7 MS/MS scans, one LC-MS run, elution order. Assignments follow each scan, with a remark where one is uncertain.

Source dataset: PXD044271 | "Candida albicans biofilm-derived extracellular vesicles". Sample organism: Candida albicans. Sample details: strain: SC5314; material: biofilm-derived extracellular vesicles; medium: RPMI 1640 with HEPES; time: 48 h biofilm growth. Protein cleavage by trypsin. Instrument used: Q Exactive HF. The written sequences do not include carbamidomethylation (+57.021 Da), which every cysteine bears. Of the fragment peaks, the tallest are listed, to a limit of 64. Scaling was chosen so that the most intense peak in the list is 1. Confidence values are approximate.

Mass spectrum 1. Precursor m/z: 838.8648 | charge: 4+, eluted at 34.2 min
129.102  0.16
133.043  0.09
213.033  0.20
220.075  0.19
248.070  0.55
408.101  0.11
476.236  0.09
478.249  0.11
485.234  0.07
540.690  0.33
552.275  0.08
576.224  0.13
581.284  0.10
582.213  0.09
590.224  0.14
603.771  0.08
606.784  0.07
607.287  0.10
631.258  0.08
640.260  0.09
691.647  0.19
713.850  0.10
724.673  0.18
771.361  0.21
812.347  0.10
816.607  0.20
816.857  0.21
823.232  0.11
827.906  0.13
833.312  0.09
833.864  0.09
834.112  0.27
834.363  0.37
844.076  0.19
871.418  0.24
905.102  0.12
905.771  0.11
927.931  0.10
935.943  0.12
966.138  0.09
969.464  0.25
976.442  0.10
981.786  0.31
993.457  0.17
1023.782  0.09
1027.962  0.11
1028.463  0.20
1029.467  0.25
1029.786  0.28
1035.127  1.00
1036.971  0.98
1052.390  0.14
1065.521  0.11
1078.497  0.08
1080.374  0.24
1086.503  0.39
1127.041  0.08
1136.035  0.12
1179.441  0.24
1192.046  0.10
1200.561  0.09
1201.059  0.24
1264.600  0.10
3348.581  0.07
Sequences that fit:
- SCCDDNAKEVVSDESIDKQNSPQHEETTK isolated at M+2	0.99
Ions assigned: 1035.127 y27 3+ | 1036.971 y18 2+ | 248.070 b2 | 1086.503 y19 2+ | 834.363 prec-NH3 4+ iso1 | 540.690 b9 2+ | 981.786 y26 3+ | 834.112 prec-NH3 4+ | 969.464 y8 | 1179.441 b10 | 871.418 y15 2+ | 1201.059 y21 2+ iso1 | 1080.374 b9 | 771.361 y13 2+ | 816.857 y28 4+ iso1 | 816.607 y28 4+ | 1028.463 y18-NH3 2+ | 220.075 a2 | 691.647 y18 3+ | 724.673 y19 3+ | 993.457 y17 2+ | 129.102 y1-H2O | 590.224 b10 2+ | 827.906 y14 2+ | 935.943 y16 2+ | 905.102 y24 3+ | 1136.035 y20 2+ | 1027.962 y18-H2O 2+ | 823.232 b7 | 478.249 y4 | 408.101 b3 | 607.287 y5 | 713.850 y12 2+ | 581.284 y15 3+ | 1192.046 y21-NH3 2+ | 1264.600 y22 2+ | 833.864 prec-H2O 4+ | 476.236 y12 3+ | 1200.561 y21 2+ | 133.043 Imm-C(cam) | 552.275 y14 3+ | 1127.041 y20-H2O 2+ | 485.234 y8 2+

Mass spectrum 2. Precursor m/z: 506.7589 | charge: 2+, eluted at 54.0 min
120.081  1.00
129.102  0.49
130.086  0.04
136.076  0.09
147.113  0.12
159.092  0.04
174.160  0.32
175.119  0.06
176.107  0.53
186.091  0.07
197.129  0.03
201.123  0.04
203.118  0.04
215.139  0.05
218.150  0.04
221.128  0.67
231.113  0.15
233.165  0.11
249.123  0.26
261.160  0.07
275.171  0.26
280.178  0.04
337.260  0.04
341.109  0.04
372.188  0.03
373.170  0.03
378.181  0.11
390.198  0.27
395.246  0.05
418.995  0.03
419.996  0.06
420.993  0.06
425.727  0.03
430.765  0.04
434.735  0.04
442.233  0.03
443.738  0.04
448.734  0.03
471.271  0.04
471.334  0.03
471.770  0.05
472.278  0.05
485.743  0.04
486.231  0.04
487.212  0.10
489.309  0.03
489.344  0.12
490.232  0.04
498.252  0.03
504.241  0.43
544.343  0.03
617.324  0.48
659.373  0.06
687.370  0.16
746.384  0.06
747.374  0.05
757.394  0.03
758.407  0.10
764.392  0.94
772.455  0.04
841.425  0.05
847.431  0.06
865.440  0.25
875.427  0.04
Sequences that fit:
- FTFLNN[Deamidated]GAK	0.99
Ions assigned: 120.081 Imm-F | 764.392 y7 | 221.128 a2 | 129.102 y1-H2O | 617.324 y6 | 504.241 y5 | 390.198 y4 | 275.171 y3 | 249.123 b2 | 865.440 y8 | 231.113 b2-H2O | 147.113 y1 | 378.181 b3-H2O | 233.165 internal FL-CO | 487.212 y5-NH3 | 261.160 internal FL | 847.431 y8-H2O | 130.086 y1-NH3 | 490.232 internal FLNN[Deamidated] | 201.123 y2-NH3 | 218.150 y2 | 372.188 y4-H2O | 373.170 y4-NH3

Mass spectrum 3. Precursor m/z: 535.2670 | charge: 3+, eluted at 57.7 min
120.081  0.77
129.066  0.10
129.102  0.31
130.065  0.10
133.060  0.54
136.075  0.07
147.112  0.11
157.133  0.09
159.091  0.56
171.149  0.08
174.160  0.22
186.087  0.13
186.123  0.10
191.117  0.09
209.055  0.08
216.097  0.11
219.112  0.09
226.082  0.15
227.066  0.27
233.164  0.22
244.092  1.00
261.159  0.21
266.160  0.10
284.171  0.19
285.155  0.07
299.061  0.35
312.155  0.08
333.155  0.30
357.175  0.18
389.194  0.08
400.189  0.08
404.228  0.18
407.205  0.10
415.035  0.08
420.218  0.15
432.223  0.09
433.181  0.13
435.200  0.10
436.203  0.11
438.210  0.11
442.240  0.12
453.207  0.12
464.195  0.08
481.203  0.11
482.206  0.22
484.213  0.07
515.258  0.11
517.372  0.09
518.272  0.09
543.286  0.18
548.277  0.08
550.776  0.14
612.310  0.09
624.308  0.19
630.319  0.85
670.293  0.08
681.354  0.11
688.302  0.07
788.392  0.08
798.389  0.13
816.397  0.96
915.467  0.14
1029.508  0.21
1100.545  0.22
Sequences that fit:
- N[Deamidated]QLFANVWSTSAHK	0.90
- NQ[Deamidated]LFANVWSTSAHK	0.05
Ions assigned (first sequence): 244.092 b2 | 816.397 y7 | 630.319 y6 | 120.081 Imm-F | 159.091 Imm-W | 129.102 y1-H2O | 333.155 internal FAN | 227.066 b2-NH3 | 1100.545 y10 | 233.164 internal LF-CO | 261.159 internal LF | 1029.508 y9 | 284.171 y2 | 624.308 y11 2+ | 543.286 y5 | 357.175 b3 | 226.082 b2-H2O | 550.776 y10 2+ | 915.467 y8 | 798.389 y7-H2O | 186.087 internal AN | 442.240 y4 | 216.097 a2 | 515.258 y9 2+ | 147.112 y1 | 266.160 y2-H2O | 432.223 internal FANV | 191.117 internal FA-CO | 219.112 internal FA | 612.310 y6-H2O | 400.189 y7-NH3 2+ | 788.392 b7 | 285.155 internal ANV

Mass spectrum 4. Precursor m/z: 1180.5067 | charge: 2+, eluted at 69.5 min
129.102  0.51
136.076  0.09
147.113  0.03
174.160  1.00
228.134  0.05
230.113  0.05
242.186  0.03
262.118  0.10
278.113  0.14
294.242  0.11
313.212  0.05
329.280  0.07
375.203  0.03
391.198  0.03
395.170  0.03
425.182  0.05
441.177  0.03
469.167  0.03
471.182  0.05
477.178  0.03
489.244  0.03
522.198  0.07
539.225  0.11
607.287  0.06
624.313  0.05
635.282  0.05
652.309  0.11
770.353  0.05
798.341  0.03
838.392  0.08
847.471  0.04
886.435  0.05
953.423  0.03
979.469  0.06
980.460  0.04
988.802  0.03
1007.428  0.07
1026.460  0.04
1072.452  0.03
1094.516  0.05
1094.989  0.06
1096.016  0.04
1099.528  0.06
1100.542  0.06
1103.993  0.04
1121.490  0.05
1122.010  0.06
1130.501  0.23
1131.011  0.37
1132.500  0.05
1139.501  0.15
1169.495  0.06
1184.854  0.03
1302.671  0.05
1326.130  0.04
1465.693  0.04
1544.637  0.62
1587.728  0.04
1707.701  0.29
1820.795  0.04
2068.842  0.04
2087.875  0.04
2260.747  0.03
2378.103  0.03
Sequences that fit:
- YNFNIYPYDSEDLYEEER isolated at M+1	0.90
Ions assigned: 1544.637 y12 | 1707.701 y13 | 278.113 b2 | 539.225 b4 | 652.309 b5 | 136.076 Imm-Y | 838.392 y6 | 522.198 b4-NH3 | 1169.495 y9 | 635.282 b5-NH3 | 624.313 a5 | 425.182 b3 | 1820.795 y14 | 798.341 b6-NH3 | 375.203 internal FNI | 489.244 internal NFNI | 391.198 internal NIY | 953.423 y7

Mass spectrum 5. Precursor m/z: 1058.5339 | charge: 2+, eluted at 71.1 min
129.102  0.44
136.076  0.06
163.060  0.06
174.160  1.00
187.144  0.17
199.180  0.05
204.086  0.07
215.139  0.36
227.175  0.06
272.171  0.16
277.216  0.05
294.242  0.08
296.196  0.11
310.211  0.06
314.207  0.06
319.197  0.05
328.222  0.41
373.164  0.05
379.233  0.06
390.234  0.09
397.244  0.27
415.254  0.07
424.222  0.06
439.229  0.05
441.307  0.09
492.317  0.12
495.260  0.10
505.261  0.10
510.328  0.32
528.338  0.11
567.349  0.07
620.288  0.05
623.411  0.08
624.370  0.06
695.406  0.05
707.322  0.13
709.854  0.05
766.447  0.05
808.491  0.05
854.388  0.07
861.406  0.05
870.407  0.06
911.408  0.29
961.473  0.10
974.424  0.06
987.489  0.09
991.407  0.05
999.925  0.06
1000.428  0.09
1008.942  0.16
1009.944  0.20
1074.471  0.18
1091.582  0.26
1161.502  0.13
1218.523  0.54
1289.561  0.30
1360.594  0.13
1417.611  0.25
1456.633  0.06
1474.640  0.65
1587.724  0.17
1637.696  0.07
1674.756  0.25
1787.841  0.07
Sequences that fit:
- TILLSLGGAAGSYGFSDDATAK isolated at M+1	0.99
Ions assigned: 1474.640 y16 | 1218.523 y12 | 129.102 y1-H2O | 328.222 b3 | 215.139 b2 | 510.328 b5-H2O | 1289.561 y13 | 911.408 y9 | 1674.756 y18 | 1417.611 y15 | 1074.471 y10 | 1587.724 y17 | 187.144 a2 | 707.322 y7 | 1161.502 y11 | 1360.594 y14 | 528.338 b5 | 296.196 internal LLS-H2O | 505.261 y5 | 441.307 b4 | 390.234 y4 | 623.411 b6-H2O | 1787.841 y19 | 854.388 y8 | 310.211 b3-H2O | 1456.633 y16-H2O | 227.175 internal IL | 314.207 internal LLS | 136.076 Imm-Y | 199.180 internal IL-CO | 620.288 y6 | 808.491 b9-H2O | 319.197 y3

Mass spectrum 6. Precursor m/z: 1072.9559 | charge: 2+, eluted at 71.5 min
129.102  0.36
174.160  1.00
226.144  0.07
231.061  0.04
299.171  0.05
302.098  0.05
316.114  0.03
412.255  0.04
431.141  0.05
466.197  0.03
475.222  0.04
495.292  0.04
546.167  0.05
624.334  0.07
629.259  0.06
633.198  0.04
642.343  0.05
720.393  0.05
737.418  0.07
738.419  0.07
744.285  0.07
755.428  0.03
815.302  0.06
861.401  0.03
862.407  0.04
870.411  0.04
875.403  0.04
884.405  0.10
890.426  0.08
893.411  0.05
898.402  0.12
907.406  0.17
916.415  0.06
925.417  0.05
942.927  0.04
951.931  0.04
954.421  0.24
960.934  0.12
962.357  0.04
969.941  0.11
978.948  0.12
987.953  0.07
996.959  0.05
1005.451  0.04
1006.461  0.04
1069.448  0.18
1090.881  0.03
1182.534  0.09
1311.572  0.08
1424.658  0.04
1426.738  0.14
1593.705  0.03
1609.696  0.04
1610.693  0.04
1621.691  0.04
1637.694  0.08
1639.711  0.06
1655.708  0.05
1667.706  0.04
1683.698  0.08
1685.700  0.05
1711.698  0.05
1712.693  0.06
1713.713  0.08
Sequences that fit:
- DDAEDSSLEIDPIDYM[Oxidation]N[Deamidated]GK isolated at M+1	0.65
Ions assigned: 129.102 y1-H2O | 954.421 y8 | 1069.448 y9 | 1182.534 y10 | 1311.572 y11 | 890.426 y8-CH4SO | 744.285 y6 | 629.259 y5 | 815.302 b8-H2O | 431.141 b4 | 546.167 b5 | 302.098 b3 | 1006.461 y9-CH4SO iso1 | 231.061 b2 | 1424.658 y12 | 962.357 b9 | 1005.451 y9-CH4SO | 633.198 b6 | 466.197 y4 | 316.114 internal DAE

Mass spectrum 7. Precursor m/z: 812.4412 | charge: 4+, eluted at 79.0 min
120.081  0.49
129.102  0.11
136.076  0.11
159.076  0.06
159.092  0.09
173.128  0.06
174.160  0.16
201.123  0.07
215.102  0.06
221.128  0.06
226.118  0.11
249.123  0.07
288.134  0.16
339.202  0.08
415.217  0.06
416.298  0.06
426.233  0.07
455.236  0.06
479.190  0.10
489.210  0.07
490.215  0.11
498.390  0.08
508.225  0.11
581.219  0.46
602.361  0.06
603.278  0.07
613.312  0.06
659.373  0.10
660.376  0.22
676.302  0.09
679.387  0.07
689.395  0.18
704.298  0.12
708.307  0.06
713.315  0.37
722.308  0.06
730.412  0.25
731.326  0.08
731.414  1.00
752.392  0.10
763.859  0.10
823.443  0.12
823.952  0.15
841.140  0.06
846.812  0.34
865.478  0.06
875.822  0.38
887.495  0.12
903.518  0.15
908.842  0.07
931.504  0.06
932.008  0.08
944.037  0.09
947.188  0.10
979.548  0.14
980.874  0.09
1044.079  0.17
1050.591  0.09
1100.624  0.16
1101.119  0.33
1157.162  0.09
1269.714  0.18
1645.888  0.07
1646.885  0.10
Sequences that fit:
- GTFTDVSPQLLEALKPIQEQFTISADKLR isolated at M+1	0.99
Ions assigned: 120.081 Imm-F | 875.822 y23 3+ | 846.812 y22 3+ | 1101.119 y19 2+ iso1 | 689.395 y6 | 1269.714 y22 2+ | 1044.079 y18 2+ | 288.134 b3-H2O | 1100.624 y19 2+ | 903.518 y8 | 979.548 y17 2+ | 823.443 y14 2+ | 887.495 y15 2+ | 947.188 y25 3+ | 1646.885 y14 iso1 | 980.874 y26 3+ | 1157.162 y20 2+ | 944.037 y16 2+ | 1050.591 y9 | 339.202 internal PQL | 908.842 y24 3+ | 1645.888 y14 | 426.233 internal SPQL | 603.278 b6-H2O | 602.361 y5 | 159.076 b2 | 416.298 y3